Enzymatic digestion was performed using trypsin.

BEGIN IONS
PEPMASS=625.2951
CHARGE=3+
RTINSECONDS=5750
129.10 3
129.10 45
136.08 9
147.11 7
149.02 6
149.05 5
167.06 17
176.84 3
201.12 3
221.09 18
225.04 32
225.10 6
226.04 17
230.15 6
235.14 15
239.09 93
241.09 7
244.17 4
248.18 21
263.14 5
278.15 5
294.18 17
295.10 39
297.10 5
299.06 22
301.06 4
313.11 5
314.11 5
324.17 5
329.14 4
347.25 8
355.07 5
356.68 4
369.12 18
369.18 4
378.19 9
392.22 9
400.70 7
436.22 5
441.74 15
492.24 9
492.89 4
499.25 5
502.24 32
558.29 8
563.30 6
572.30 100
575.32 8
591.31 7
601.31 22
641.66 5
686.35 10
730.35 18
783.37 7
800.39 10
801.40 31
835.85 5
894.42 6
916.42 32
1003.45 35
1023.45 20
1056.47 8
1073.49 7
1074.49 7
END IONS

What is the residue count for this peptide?
Residue count: 17.

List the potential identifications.
KTAEQQNASDAEVSHMK
ID confidence: confident

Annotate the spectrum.
129.10 → y1-H2O
147.11 → y1
230.15 → b2
278.15 → y2
324.17 → int(VSH)
329.14 → int(AEQ)
356.68 → y6-H2O 2+
400.70 → b7 2+
436.22 → b8 2+
502.24 → y4
558.29 → b5
601.31 → y5
686.35 → b6
730.35 → y6
783.37 → b7-NH3
800.39 → b7
801.40 → y7
916.42 → y8
1003.45 → y9
1056.47 → b10-NH3
1073.49 → b10
1074.49 → y10

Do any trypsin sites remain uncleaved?
Yes; the enzyme missed 1, after K1.

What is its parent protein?
DUF465 domain-containing protein (AA973_05620, A0A024C2Q9, Helicobacter pylori), residues 34 to 50 (shared; other genes: 4).

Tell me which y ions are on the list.
y1, y2, y4, y5, y6, y7, y8, y9 and y10.